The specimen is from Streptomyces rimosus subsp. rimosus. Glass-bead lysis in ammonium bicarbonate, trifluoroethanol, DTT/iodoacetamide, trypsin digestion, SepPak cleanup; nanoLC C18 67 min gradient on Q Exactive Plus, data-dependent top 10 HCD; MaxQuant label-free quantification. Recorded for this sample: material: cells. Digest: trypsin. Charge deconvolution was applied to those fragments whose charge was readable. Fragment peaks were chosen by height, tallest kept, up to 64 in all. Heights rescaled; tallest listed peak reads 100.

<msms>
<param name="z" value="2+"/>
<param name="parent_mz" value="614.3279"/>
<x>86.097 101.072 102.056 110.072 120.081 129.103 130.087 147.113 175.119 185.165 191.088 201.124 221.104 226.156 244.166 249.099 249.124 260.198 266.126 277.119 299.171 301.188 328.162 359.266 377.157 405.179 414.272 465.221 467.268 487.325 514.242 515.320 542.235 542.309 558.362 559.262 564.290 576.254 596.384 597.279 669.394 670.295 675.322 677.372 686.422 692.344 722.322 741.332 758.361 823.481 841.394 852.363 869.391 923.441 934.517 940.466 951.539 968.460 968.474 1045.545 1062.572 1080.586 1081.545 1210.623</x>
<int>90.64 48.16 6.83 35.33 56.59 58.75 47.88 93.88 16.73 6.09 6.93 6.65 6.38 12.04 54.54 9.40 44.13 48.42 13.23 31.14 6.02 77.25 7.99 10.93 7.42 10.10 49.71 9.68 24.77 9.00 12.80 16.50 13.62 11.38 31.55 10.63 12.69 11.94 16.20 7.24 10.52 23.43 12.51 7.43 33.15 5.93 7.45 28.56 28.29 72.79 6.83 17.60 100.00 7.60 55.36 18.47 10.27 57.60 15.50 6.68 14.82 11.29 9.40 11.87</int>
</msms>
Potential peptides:
  FEQHQAQVIK: 99%
Precursor mass error: +0.4 ppm
Cleavages seen: 9 of 9
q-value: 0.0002
Source protein: S1 motif domain-containing protein (SRIMR7_31195, A0ABY3Z946)
Protein's organism: Streptomyces rimosus
Residues whose order the peaks leave open: none
Ion assignments: 869.391 is b7, 147.113 is y1, 86.097 is imm. L/I, 823.481 is y7, 129.103 is y1-H2O, 968.460 is b8, 120.081 is imm. F, 934.517 is y8-NH3, 260.198 is y2, 101.072 is imm. Q, 130.087 is y1-NH3, 249.124 is a2, 110.072 is imm. H, 686.422 is y6, 558.362 is y5, 277.119 is b2, 741.332 is b6, 670.295 is b5, 940.466 is a8, 852.363 is b7-NH3, 1062.572 is y9-H2O, 542.235 is b4, 266.126 is int(QH), 514.242 is a4, 1080.586 is y9, 359.266 is y3, 669.394 is y6-NH3, 951.539 is y8, 405.179 is b3, 465.221 is int(QHQA), 1081.545 is b9, 487.325 is y4, 328.162 is int(QAQ), 841.394 is a7, 102.056 is imm. E, 299.171 is int(AQV)